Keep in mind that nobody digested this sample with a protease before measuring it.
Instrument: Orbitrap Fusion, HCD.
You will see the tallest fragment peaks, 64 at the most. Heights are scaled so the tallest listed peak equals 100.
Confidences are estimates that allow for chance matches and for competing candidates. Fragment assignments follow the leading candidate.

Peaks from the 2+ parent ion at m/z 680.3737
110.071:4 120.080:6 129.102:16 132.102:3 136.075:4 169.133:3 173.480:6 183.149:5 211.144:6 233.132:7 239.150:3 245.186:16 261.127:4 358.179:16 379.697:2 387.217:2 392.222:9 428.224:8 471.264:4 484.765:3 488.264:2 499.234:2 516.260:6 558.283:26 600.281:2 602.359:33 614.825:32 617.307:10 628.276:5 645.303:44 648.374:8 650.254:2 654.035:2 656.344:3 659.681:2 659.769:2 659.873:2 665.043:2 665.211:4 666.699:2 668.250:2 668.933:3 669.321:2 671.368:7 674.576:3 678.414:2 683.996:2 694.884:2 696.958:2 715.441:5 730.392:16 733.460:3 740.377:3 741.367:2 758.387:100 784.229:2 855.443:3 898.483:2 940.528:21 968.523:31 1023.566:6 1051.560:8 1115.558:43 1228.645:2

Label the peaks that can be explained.
mz,ion
132.102,y1
183.149,internal-LP-CO
211.144,internal-LP
233.132,internal-LM[Oxidation]-CO
239.150,b2-NH3
245.186,y2
261.127,internal-LM[Oxidation]
358.179,internal-PLM[Oxidation]
379.697,b6²⁺
387.217,b3
392.222,y3
428.224,b7²⁺
471.264,internal-LPLM[Oxidation]
484.765,b8²⁺
488.264,a4
499.234,b4-NH3
516.260,b4
558.283,b9²⁺
602.359,y5
614.825,b10²⁺
617.307,a5
628.276,b5-NH3
645.303,b5
648.374,p-CH4SO²⁺
671.368,p-H2O²⁺
715.441,y6
730.392,a6
740.377,b6-H2O
741.367,b6-NH3
758.387,b6
855.443,b7
940.528,a8
968.523,b8
1051.560,b9-CH4SO
1115.558,b9
1228.645,b10

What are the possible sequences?
RVMEELPLM[Oxidation]LL
How sure: 0.99

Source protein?
E3 ubiquitin-protein ligase RNF213 (RNF213, Q63HN8), residues 1759 to 1769.

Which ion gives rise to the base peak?
m/z 758.387 represents b6, namely the first 6 residues (RVMEEL), charge 1+.

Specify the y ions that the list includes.
y1, y2, y3, y5 and y6.